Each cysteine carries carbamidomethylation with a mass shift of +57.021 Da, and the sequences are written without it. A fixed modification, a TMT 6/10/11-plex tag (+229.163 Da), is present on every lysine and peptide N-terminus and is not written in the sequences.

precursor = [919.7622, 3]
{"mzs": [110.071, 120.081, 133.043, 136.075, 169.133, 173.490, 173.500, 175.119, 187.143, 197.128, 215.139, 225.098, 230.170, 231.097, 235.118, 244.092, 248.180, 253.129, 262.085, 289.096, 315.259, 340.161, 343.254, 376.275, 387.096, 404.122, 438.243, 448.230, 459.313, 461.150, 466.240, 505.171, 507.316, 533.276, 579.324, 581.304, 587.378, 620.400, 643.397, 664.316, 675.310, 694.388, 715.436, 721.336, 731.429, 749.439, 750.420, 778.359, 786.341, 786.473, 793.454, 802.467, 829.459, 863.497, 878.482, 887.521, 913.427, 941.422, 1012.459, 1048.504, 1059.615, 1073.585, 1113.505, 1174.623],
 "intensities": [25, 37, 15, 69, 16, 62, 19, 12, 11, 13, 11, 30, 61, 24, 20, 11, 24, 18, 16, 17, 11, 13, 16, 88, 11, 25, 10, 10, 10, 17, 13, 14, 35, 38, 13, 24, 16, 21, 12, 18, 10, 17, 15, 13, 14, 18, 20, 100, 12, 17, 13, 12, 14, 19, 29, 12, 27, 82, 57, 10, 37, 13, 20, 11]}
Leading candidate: TSDMGGYATCQDFTEAVIGALSHP 0.99
Formula: C115[13C]4H182N29[15N]O41S2; Theoretical neutral mass: 2756.2625 Da; Precursor mass error: +0.8 ppm; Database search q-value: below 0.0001; Protein: Isocitrate dehydrogenase [NAD] subunit beta, mitochondrial (Fragments) (IDH3B, P56472); Protein's organism: Sus scrofa; Order taken from the database: T1-D3, C10-A16, G19-L21, H23-P24
Assignments: H immonium at 110.07; F immonium at 120.08; C(cam) immonium at 133.04; Y immonium at 136.08; tag ion at 230.17; y2-18 at 235.12; y2 at 253.13; y3 at 340.16; internal CQD at 404.12; internal TCQD at 505.17; b3 at 533.28; y6 at 581.30; b4 at 664.32; y7 at 694.39; b5 at 721.34; b6 at 778.36; y8 at 793.45; a7 at 913.43; b7 at 941.42; b8 at 1012.46; b9 at 1113.51

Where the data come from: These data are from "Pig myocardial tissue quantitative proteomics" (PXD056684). The sample was taken from Sus scrofa domesticus. The study asks how low cumulative doses of doxorubicin affect the myocardium of pigs with pre-existing left ventricular pressure overload from aortic banding. Sixteen pigs were split into control, doxorubicin, banding and banding plus doxorubicin groups, and the heart tissue was analysed by TMT10plex quantitative proteomics, with groups mixed within each multiplex run. Conditions of this sample: strain: Large White; material: myocardial tissue. Proteolytic enzyme: trypsin. Mass spectrometer Orbitrap Fusion, fragmentation HCD.